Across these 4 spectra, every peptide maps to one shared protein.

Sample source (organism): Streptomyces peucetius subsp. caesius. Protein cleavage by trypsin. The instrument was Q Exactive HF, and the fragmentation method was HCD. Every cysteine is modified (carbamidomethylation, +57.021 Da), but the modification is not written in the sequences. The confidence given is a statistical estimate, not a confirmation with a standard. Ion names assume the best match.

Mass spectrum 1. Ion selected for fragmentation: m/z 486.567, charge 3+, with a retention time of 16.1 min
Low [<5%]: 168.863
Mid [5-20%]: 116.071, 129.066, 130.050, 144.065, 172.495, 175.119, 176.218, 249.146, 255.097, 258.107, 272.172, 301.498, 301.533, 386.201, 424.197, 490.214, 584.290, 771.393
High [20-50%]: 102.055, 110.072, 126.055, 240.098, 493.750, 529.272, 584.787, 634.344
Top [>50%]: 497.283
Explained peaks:
175.119 y1+
272.172 y2+
497.283 y4+
249.146 y4++
634.344 y5+
771.393 y6+
386.201 y6++
493.750 y9++
529.272 y10++
144.065 b1+
584.290 y11-H2O++
584.787 y11-NH3++
255.097 b2-H2O+
116.071 a1+
129.066 GA internal
240.098 EQ-H2O internal
258.107 EQ internal
102.055 imm. E
110.072 imm. H
Possible sequences: {"(ac)-TEQASGAHHPQPR": 0.99}

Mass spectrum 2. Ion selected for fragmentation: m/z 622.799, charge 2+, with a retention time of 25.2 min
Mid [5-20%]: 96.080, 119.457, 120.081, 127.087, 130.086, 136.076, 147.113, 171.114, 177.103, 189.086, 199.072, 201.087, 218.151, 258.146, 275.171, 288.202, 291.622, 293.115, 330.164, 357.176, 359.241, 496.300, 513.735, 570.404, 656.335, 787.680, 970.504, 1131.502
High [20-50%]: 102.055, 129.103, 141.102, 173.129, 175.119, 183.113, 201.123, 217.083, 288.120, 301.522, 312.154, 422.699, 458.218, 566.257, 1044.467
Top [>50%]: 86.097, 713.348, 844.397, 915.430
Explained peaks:
175.119 y1+
288.202 y2+
359.241 y3+
496.300 y4+
656.335 y5+
713.348 y6+
357.176 y6++
844.397 y7+
422.699 y7++
915.430 y8+
458.218 y8++
1044.467 y9+
1131.502 y10+
566.257 y10++
201.123 b2+
330.164 b3+
513.735 y9-H2O++
183.113 b2-H2O+
312.154 b3-H2O+
173.129 a2+
189.086 SE-CO internal
199.072 SE-H2O internal
201.087 EA internal
217.083 SE internal
288.120 SEA internal
86.097 imm. L/I
102.055 imm. E
Possible sequences: {"LSEAMGCHAIR": 0.99}

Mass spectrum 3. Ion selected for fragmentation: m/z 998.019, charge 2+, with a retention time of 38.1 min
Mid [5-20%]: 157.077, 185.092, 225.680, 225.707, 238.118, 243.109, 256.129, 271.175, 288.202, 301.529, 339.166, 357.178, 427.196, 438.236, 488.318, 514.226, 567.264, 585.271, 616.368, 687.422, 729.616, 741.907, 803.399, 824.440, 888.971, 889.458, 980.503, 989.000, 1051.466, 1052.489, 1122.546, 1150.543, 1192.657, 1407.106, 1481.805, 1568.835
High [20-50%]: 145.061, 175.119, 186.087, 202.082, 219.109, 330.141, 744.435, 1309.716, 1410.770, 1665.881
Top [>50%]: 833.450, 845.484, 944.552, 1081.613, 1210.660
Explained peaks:
175.119 y1+
288.202 y2+
488.318 y4+
687.422 y6+
744.435 y7+
845.484 y8+
944.552 y9+
1081.613 y10+
1210.660 y11+
1309.716 y12+
1410.770 y13+
1481.805 y14+
1568.835 y15+
1665.881 y16+
833.450 y16++
145.061 b2+
202.082 b3+
330.141 b4+
427.196 b5+
514.226 b6+
1150.543 b12+
271.175 y2-NH3+
824.440 y16-H2O++
888.971 y17-NH3++
567.264 b12-NH3++
1122.546 a12+
989.000 prec-H2O++
185.092 PS internal
186.087 GQ internal
238.118 PSA-H2O internal
243.109 GGQ internal
256.129 PSA internal
357.178 PSAT internal
Possible sequences: {"SGGQPSATVEHVTGAQSLIR": 0.99}

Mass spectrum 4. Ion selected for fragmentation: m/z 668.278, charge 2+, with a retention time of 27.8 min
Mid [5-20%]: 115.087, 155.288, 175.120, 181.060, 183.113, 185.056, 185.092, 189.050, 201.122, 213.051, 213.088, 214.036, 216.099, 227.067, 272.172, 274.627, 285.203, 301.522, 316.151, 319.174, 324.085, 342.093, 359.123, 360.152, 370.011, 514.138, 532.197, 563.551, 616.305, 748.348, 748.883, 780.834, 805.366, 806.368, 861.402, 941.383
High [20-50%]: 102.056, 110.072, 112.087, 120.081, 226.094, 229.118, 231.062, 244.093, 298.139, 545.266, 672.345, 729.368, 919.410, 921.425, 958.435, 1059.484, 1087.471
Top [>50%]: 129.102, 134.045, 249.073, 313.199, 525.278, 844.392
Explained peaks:
134.045 y1+
249.073 y2+
313.199 b3+
525.278 b5+
672.345 b6+
729.368 b7+
844.392 b8+
958.435 b9+
1087.471 b10+
231.062 y2-H2O+
129.102 a2+
285.203 a3+
1059.484 a10+
185.092 PD-CO internal
213.088 PD internal
216.099 NE-CO internal
244.093 NE internal
360.152 PDF internal
102.056 imm. E
112.087 imm. R-NH3
120.081 imm. F
Possible sequences: {"GVRPDFGDNEDD": 0.99}

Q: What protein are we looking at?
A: Acetolactate synthase (OGH68_26050, A0ABY6IC68).

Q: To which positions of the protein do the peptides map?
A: TEQASGAHHPQPR (2-14), SGGQPSATVEHVTGAQSLIR (17-36), LSEAMGCHAIR (549-559), GVRPDFGDNEDD (611-622).

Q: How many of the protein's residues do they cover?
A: 9% (56 of 622 residues).